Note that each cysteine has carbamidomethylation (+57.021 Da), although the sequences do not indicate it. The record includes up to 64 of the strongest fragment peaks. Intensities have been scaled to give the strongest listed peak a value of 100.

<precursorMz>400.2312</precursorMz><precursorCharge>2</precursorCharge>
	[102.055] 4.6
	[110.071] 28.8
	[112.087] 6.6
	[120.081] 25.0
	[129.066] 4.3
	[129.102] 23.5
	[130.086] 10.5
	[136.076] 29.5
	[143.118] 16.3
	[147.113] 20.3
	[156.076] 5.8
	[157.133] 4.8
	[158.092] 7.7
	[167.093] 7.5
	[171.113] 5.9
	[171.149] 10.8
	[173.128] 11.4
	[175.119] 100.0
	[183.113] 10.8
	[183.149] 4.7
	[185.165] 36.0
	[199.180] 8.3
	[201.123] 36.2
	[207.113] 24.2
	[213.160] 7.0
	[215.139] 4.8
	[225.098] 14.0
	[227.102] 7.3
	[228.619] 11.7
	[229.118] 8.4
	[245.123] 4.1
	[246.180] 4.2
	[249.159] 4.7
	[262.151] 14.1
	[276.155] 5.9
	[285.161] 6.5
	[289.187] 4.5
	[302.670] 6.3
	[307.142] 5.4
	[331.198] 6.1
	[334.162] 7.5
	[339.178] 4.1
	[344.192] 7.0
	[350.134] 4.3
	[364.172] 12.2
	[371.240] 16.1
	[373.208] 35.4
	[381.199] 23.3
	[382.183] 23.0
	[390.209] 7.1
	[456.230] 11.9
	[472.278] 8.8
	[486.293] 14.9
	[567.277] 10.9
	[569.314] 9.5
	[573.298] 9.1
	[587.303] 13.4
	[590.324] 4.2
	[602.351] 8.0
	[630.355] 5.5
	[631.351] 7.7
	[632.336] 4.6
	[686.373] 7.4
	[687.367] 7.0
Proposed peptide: LVDVPEK, 0.99
Mods: none
Calculated mass: 798.4487 Da
Precursor error: -1.1 ppm
Backbone bonds with an ion: 6 of 6
Identified fragments: 185.17 a2+ | 373.21 y3+ | 129.10 y1-H2O+ | 147.11 y1+ | 587.30 y5+ | 130.09 y1-NH3+ | 472.28 y4+ | 686.37 y6+ | 213.16 b2+ | 276.16 y2+ | 102.06 imm E

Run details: The sample material stems from Arabidopsis thaliana. Experimental condition: material: anthers; time: flower stage 12-15; genotype: QQS overexpression (35S:QQS-GFP); extract: anti-GFP immunoprecipitation. Protein cleavage by trypsin. Spectra were recorded on LTQ using HCD fragmentation.